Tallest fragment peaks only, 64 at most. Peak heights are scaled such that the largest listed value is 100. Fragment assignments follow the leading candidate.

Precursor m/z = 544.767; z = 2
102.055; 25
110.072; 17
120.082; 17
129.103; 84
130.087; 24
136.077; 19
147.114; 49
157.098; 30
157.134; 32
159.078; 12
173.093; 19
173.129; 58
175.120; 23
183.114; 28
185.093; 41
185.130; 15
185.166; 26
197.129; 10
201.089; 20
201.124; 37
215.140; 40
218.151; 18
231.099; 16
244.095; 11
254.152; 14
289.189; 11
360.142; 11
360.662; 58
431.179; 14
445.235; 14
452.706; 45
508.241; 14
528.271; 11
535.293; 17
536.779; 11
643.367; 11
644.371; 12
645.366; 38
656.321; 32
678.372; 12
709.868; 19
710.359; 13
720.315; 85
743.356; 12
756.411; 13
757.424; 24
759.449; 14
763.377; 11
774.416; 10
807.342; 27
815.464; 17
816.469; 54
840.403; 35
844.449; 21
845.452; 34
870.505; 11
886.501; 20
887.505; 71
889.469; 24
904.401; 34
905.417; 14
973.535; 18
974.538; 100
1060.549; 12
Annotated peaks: 720.315 (y5), 360.662 (y5(2+)), 452.706 (y7(2+)), 840.403 (y7-64), 904.401 (y7), 656.321 (y5-64), 157.134 (a2), 807.342 (y6), 175.120 (y1), 185.130 (b2), 508.241 (y3), 743.356 (y6-64)
Best candidate: IAPSPDWM(+15.99)R
Chance of being right: 98%
Also possible: none in contention
Mods: oxidation on M8
Calculated mass: 1087.5121 Da
Explained intensity: 24%
Bonds covered: 5 of 8
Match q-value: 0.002
Protein: Phenylalanine--tRNA ligase beta subunit (pheT, A0A8S0WEA0)
Measured neutral mass: 1087.519 Da
Further peaks fit a co-eluting peptide: ISAGINEIAAK, 2+, precursor 543.81. Ions: 147.114 (y1), 201.124 (b2), 218.151 (y2), 289.189 (y3), 815.464 (y8), 886.501 (y9), 973.535 (y10)

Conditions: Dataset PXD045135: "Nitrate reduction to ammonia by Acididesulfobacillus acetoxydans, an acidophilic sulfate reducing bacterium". The sample originates from Acididesulfobacillus acetoxydans. Experimental condition: strain: DSM 29876; material: cells; medium: anoxic basal medium with glycerol and yeast extract; time: mid-exponential phase; treatment: nitrate as electron acceptor (20 mM nitrate). enzyme=trypsin. Fragmentation by HCD; spectra measured on Orbitrap Exploris 480.